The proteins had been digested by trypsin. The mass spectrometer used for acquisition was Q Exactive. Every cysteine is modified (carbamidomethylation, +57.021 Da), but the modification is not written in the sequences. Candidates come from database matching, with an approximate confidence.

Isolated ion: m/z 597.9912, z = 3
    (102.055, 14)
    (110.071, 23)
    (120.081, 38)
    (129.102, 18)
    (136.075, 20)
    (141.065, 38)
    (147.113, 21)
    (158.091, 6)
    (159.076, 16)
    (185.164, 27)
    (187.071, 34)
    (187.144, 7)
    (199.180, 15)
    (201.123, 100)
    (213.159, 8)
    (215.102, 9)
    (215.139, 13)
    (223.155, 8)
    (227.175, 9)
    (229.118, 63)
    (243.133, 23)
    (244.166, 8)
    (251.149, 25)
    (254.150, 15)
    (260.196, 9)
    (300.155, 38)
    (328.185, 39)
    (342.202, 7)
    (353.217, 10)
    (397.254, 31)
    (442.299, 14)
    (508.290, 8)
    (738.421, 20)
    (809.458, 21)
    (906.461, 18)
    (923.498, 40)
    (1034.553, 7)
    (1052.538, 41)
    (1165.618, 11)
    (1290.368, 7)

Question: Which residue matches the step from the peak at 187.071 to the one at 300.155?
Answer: Difference 113.084, in line with leucine or isoleucine (L/I) (residue mass 113.084).

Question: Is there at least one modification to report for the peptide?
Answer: Negative.

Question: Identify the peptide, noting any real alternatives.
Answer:
#1 ADLVDILENANVQHLK 0.99

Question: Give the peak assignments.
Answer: 147.113 [y1] | 260.196 [y2] | 397.254 [y3] | 738.421 [y6] | 809.458 [y7] | 923.498 [y8] | 1052.538 [y9] | 1165.618 [y10] | 187.071 [b2] | 300.155 [b3] | 129.102 [y1-H2O] | 508.290 [y4-NH3] | 906.461 [y8-NH3] | 159.076 [a2] | 328.185 [internal-DLV] | 342.202 [internal-DIL] | 102.055 [E immonium] | 110.071 [H immonium]

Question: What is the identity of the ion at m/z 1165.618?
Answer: The signal at m/z 1165.618 corresponds to y10, namely the last 10 residues (LENANVQHLK), charge 1+.

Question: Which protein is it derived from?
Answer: Galactokinase (HMPREF9195_01691, A0AA87NRA7, Treponema medium), residues 147 to 162.